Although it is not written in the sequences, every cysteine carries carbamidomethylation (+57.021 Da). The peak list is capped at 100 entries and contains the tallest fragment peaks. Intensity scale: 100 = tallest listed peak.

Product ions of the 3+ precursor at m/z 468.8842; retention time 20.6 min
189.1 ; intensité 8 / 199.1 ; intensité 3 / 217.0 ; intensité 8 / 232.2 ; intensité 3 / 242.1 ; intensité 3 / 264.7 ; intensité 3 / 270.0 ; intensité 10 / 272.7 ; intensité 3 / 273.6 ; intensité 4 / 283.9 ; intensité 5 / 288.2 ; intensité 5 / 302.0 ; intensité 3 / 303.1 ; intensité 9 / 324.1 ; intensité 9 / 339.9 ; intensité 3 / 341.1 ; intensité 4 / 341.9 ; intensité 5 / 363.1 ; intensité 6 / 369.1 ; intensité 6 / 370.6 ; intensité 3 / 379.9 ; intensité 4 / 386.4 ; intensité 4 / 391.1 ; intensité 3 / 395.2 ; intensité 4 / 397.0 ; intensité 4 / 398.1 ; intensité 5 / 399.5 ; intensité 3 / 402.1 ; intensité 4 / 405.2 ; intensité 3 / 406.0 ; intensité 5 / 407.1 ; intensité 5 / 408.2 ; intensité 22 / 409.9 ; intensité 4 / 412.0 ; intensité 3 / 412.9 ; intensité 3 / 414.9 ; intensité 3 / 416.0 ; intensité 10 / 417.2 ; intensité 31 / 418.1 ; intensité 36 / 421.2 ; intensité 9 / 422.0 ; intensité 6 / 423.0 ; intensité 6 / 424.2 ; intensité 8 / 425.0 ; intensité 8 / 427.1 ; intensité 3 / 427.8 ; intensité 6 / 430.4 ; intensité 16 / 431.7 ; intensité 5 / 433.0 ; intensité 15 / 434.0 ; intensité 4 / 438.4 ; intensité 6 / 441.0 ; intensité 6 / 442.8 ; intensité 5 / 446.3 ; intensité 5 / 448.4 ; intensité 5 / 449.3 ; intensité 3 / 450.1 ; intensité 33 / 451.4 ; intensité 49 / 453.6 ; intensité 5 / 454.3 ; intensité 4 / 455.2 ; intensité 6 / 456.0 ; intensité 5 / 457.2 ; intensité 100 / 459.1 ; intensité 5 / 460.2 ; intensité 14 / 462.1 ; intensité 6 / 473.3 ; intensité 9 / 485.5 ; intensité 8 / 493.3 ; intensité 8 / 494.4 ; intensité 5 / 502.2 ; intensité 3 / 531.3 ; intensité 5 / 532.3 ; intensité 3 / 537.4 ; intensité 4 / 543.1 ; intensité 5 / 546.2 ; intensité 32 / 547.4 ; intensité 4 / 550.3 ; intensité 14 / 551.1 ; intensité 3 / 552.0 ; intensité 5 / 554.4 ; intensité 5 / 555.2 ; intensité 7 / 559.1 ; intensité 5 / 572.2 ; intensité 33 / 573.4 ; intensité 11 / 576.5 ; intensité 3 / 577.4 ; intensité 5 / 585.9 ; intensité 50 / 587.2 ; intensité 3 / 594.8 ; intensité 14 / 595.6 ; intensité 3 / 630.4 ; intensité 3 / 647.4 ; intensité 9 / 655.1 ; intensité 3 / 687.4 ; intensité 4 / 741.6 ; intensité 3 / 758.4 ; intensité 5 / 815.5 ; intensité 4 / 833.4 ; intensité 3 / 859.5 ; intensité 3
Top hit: DTANAVDATQDAGR
Certainty: 99%
Mods: none | Calculated mass: 1403.6277 Da | Precursor neutral mass: 1403.631 Da | Residues whose order the peaks leave open: D1-T2, A5-V6, D7-A8, A12-R14
Fragment assignments: a2 189.1, b2 217.0, b3-H2O 270.0, b3 288.2, y3 303.1, y6(2+) 324.1, b4 402.1, y8-H2O(2+) 408.2, y8(2+) 417.2, y4 418.1, b9-H2O(2+) 421.2, b9(2+) 430.4, y5 546.2, y5 M+1 547.4, y11-H2O(2+) 550.3, b6 572.2, b6 M+1 573.4, y12-H2O(2+) 585.9, y12(2+) 594.8, y6 647.4, b8 758.4, y8 833.4

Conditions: Proteins were digested with trypsin. Instrument: LTQ Orbitrap Elite. Expect fragment mass errors of up to 0.5 m/z.